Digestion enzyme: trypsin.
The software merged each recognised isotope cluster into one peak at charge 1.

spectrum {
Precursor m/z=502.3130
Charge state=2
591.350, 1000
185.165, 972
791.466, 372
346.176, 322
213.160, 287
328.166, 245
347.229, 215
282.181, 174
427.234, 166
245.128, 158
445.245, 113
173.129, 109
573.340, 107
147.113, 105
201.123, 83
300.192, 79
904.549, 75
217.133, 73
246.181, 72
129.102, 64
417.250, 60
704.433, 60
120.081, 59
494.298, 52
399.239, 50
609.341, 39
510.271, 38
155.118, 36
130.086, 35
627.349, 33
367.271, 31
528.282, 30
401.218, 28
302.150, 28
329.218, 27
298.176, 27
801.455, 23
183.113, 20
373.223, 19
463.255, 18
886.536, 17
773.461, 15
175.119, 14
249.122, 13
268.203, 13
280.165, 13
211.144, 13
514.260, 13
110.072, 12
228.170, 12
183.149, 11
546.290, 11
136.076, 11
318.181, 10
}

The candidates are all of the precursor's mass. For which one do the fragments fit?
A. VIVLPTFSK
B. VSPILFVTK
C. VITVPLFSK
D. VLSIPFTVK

D. b and y ions matched to peaks: 4 for A, 4 for B, 6 for C and 10 for D.

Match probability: 0.99
Interpreted peaks:
147.113 y1
246.181 y2
347.229 y3
494.298 y4
591.350 y5
704.433 y6
791.466 y7
904.549 y8
213.160 b2
300.192 b3
129.102 y1-H2O
130.086 y1-NH3
228.170 y2-H2O
329.218 y3-H2O
573.340 y5-H2O
773.461 y7-H2O
886.536 y8-H2O
282.181 b3-H2O
185.165 a2
173.129 LS-CO internal
183.113 LS-H2O internal
183.149 IP-CO internal
201.123 LS internal
211.144 IP internal
217.133 PF-CO internal
245.128 PF internal
249.122 FT internal
280.165 SIP-H2O internal
298.176 SIP internal
328.166 PFT-H2O internal
346.176 PFT internal
445.245 SIPF internal
120.081 immonium F